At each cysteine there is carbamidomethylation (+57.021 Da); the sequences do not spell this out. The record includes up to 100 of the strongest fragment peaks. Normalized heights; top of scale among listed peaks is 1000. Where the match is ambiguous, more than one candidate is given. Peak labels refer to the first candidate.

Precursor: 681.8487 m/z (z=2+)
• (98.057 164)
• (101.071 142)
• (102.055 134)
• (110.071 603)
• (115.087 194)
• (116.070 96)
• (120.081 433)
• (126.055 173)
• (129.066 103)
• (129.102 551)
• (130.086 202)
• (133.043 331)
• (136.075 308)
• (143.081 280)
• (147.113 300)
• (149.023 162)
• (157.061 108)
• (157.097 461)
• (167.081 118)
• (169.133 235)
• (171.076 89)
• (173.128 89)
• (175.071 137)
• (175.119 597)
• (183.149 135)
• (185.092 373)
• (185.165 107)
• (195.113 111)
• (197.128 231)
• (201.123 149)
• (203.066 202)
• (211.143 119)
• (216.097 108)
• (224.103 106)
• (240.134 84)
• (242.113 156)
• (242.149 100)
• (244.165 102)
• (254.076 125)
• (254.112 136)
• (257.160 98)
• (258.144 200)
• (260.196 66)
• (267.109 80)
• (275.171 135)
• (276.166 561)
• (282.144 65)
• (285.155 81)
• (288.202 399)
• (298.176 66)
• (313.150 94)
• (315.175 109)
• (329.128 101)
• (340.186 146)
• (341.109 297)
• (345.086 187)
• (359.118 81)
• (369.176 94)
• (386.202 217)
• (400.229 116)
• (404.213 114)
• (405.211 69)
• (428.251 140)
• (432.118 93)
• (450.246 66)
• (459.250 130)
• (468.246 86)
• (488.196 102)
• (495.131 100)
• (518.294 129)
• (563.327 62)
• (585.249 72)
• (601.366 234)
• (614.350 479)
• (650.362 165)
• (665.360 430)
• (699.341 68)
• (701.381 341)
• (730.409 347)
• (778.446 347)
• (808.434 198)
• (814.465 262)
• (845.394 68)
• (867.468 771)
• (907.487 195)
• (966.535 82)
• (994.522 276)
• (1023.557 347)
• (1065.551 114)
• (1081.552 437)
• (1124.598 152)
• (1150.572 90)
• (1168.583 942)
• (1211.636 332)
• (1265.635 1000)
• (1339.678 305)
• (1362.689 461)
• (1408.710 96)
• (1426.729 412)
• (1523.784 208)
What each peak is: y1+ at 175.119, y2+ at 276.166, y3+ at 405.211, y4+ at 518.294, y5+ at 665.360, y6+ at 778.446, y7+ at 907.487, y8+ at 994.522, y9+ at 1081.552, y10+ at 1168.583, y11+ at 1265.635, b2+ at 195.113, b3+ at 282.144, b4+ at 369.176, b6+ at 585.249, y10-H2O+ at 1150.572, precursor+ at 1362.689, int. PSSSE at 488.196, Imm-E at 102.055, Imm-F at 120.081
Rank 1: PPSSSEIFLETR
Match probability: 99%
Chemical formula: C60H95N15O21; Calculated mass: 1361.6827 Da; Precursor mass error: +0.1 ppm; Explained intensity: 30%; Bonds covered: 11 of 11; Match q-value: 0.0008; Observed mass: 1361.683 Da; Peptide ends: one end was not made by the enzyme

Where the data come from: Sample species: Schistosoma mansoni. Recorded for this sample: material: male posterior third (back end); time: adult, 45 days after mouse infection; sex: male. Digestion enzyme: trypsin.